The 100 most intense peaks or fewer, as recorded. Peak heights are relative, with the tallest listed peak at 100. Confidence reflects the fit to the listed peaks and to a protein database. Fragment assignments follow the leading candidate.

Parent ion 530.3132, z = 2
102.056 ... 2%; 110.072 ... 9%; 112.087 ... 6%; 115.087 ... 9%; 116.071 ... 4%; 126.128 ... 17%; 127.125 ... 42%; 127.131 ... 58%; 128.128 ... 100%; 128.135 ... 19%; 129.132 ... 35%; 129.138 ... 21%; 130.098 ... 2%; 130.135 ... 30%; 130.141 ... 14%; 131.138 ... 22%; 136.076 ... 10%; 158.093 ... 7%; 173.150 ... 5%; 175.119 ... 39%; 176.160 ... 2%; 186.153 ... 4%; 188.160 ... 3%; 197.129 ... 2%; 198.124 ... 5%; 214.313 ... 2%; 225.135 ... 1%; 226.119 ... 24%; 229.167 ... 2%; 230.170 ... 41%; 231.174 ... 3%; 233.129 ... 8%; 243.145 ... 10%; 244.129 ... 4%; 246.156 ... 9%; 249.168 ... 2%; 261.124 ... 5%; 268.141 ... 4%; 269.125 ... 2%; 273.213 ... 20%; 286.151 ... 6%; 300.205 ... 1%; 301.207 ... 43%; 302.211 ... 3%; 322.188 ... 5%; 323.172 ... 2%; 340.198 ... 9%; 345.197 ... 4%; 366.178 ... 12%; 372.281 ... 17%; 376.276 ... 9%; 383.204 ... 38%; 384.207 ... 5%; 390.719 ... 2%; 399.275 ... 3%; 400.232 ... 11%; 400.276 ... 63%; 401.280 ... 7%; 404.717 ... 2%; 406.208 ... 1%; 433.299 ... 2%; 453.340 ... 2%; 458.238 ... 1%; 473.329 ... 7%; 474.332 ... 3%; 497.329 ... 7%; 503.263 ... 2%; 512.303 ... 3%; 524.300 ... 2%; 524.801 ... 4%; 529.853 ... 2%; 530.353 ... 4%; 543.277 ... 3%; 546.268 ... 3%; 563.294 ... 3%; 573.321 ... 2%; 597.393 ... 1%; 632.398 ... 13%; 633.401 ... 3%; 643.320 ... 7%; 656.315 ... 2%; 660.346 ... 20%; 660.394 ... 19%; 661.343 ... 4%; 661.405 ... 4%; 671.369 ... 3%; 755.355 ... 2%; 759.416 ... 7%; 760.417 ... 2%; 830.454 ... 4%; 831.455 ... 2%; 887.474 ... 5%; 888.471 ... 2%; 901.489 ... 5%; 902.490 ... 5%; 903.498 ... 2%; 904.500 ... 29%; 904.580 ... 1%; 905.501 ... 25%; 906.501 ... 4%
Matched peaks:
175.12 → y1
400.23 → y3
563.29 → y4
660.35 → y5
759.42 → y6
301.21 → b1
400.28 → b2
497.33 → b3
660.39 → b4
158.09 → y1-NH3
286.15 → y2-NH3
383.20 → y3-NH3
546.27 → y4-NH3
643.32 → y5-NH3
273.21 → a1
372.28 → a2
632.40 → a4
197.13 → VP internal
198.12 → PQ-CO internal
226.12 → PQ internal
233.13 → PY-CO internal
261.12 → PY internal
112.09 → imm. R-NH3
136.08 → imm. Y
230.17 → tag ion
126.13 → reporter
127.13 → reporter
127.13 → reporter
128.13 → reporter
128.14 → reporter
129.13 → reporter
129.14 → reporter
130.14 → reporter
130.14 → reporter
131.14 → reporter
231.17 → tag ion M+1
302.21 → b1 M+1
384.21 → y3-NH3 M+1
401.28 → b2 M+1
633.40 → a4 M+1
661.34 → y5 M+1
760.42 → y6 M+1
Rank 1: (+229.16)-AVPYPQR
Probability correct: 0.98
Molecular formula: C46[13C]4H79N12[15N]O12; Mass error: +4.0 ppm; Explained intensity: 76%; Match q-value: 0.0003; Source protein: Beta-casein (CSN2, P02666); Taxon: Bos taurus; Observed mass: 1058.612 Da; Order taken from the database: P5-Q6

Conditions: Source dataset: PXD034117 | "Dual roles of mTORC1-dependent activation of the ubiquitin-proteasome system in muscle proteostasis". The specimen is from Mus musculus. The peptides result from digestion with trypsin. For these measurements the instrument was Q Exactive HF.